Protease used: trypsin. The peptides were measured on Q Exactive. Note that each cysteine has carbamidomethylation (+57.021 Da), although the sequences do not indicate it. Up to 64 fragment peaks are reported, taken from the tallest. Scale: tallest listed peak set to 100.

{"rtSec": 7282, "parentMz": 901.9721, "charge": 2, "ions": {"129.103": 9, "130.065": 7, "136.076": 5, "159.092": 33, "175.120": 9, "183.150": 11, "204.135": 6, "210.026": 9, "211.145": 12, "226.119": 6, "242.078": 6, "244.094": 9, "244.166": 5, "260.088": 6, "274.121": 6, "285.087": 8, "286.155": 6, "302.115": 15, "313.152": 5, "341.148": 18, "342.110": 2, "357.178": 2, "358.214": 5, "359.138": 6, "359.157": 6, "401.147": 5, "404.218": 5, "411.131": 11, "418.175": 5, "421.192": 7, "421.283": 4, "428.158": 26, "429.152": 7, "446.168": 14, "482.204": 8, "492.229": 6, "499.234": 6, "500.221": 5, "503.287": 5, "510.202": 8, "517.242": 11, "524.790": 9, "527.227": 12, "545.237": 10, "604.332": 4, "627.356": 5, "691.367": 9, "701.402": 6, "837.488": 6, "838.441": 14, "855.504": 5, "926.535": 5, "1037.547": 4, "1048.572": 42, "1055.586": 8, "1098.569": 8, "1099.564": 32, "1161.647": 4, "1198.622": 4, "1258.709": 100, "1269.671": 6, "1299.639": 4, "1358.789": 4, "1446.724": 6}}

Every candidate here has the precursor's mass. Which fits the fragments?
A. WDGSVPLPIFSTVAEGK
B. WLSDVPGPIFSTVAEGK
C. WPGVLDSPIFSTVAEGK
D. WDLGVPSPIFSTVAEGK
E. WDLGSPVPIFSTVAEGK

Choose A, WDGSVPLPIFSTVAEGK. Matched fragment ions of the b and y series: 14 for A, 8 for B, 8 for C, 9 for D and 9 for E.

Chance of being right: 99%
Explained peaks: 129.10 is y1-H2O, 159.09 is immonium W, 183.15 is PL-CO internal, 204.14 is y2, 211.15 is PL internal, 242.08 is DGS-H2O internal, 260.09 is DGS internal, 274.12 is a2, 302.12 is b2, 357.18 is VAEG internal, 358.21 is PIF internal, 359.14 is b3, 359.16 is DGSV internal, 404.22 is y4, 418.18 is a4, 421.28 is PLPI internal, 428.16 is b4-H2O, 446.17 is b4, 503.29 is y5, 517.24 is a5, 524.79 is y10^2+, 527.23 is b5-H2O, 545.24 is b5, 604.33 is y6, 691.37 is y7, 838.44 is y8, 1048.57 is y10, 1161.65 is y11, 1258.71 is y12